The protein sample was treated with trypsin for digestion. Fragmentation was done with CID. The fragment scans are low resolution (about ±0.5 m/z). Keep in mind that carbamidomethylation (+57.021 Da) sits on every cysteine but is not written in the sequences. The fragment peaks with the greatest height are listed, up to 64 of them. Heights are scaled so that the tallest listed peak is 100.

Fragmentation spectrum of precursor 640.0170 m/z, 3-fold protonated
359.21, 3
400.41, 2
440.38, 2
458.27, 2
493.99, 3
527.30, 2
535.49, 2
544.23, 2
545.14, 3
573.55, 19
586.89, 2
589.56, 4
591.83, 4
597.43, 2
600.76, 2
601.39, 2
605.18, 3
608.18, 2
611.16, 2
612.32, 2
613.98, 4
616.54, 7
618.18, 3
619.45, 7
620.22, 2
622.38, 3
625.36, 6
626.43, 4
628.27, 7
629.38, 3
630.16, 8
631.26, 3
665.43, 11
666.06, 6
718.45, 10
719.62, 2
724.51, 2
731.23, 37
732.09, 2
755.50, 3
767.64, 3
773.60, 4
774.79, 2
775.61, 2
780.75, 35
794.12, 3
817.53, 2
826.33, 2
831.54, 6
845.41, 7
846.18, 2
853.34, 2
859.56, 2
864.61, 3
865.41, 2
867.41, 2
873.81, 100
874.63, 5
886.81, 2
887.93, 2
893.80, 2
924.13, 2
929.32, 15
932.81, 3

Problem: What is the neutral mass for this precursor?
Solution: The neutral mass is 1917.029 Da, from (m/z − 1.00728) × 3.

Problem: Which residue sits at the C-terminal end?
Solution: K, that is, lysine.

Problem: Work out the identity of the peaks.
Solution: 359.21 [b4]; 493.99 [b10²⁺]; 573.55 [y10²⁺]; 630.16 [y11²⁺]; 665.43 [b13²⁺ or y12²⁺]; 718.45 [y6]; 719.62 [y6 isotope]; 731.23 [y13²⁺]; 755.50 [b8-H2O]; 780.75 [y14²⁺]; 831.54 [y7]; 873.81 [y16²⁺]; 886.81 [b17²⁺]; 924.13 [y17²⁺]; 932.81 [y8]

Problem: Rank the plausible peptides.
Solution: ATGEVMAIGRTLEESLLK
Chance of being right: 99%

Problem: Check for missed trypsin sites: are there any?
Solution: The missed-cleavage count is 1, with no cut after R10.

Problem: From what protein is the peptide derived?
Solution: Carbamoyl phosphate synthase pyrimidine-specific large chain (pyrAB, P25994), residues 378 to 395.

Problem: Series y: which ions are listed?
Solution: y6, y7, y8, y10, y11, y13, y14, y16 and y17.

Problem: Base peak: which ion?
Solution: The peak at m/z 873.81 comes from y16²⁺, that is, the last 16 residues (GEVMAIGRTLEESLLK), charge 2+.